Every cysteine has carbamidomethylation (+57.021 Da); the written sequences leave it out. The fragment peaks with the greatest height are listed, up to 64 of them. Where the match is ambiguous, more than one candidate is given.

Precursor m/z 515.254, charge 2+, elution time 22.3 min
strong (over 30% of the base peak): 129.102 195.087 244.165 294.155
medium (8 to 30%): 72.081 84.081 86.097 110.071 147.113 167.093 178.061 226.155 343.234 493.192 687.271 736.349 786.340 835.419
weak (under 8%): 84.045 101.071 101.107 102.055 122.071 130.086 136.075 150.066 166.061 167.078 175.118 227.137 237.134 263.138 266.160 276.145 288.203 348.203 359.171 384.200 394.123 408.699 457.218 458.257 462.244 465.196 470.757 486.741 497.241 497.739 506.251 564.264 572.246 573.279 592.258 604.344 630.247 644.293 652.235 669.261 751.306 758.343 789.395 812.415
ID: GHVYDDVPK
P(correct): 99%
Elemental formula: C46H68N12O15; Calculated mass: 1028.4927 Da; Bonds covered: 8 of 8; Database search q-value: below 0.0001; From protein: Enolase-phosphatase E1 (A0A7M7Q3N3); Protein positions: 129-137; Taxon: Nasonia vitripennis; Observed mass: 1028.493 Da
Fragment matches:
| m/z | ion |
|---|---|
| 195.09 | b2 |
| 244.17 | y2 |
| 129.10 | y1-18 |
| 294.16 | b3 |
| 167.09 | a2 |
| 147.11 | y1 |
| 84.08 | Imm-K-17 |
| 687.27 | b6 |
| 736.35 | y6 |
| 835.42 | y7 |
| 226.16 | y2-18 |
| 786.34 | b7 |
| 110.07 | Imm-H |
| 493.19 | int VYDD |
| 343.23 | y3 |
| 72.08 | Imm-V |
| 130.09 | y1-17 |
| 458.26 | y4 |
| 758.34 | a7 |
| 394.12 | int YDD |
| 457.22 | b4 |
| 101.11 | Imm-K |
| 136.08 | Imm-Y |
| 276.15 | b3-18 |
| 572.25 | b5 |
| 486.74 | y8^2+ |
| 266.16 | a3 |
| 263.14 | int VY |
| 237.13 | int HV |
| 669.26 | b6-18 |
| 506.25 | p-18^2+ |
| 227.14 | y2-17 |

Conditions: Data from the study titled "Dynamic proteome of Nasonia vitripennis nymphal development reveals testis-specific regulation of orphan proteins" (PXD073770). organism=Nasonia vitripennis. Cleaved with trypsin. The mass spectrometer was Q Exactive HF.